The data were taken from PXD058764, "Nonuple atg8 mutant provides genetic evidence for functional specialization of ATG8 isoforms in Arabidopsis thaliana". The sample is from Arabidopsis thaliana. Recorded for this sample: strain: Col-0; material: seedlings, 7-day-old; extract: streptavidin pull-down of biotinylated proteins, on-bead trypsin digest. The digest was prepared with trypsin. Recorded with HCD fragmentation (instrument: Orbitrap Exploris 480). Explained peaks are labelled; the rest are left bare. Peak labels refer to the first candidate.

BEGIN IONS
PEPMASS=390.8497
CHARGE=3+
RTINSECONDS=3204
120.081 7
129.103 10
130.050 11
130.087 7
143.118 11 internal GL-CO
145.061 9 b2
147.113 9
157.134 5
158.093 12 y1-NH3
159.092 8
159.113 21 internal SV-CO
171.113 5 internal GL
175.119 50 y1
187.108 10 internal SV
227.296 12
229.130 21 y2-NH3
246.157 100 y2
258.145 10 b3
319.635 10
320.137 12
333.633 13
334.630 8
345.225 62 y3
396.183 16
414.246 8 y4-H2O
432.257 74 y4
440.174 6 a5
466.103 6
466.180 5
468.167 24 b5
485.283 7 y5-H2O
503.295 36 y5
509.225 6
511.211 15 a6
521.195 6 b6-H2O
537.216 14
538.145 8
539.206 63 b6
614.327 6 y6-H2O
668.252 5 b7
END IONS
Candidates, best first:
#1 SGLADAEASVAR and an aluminium ion in place of three protons (+23.958 Da), position not fixed by the fragments | strong, 90%
Measured neutral mass: 1169.527 Da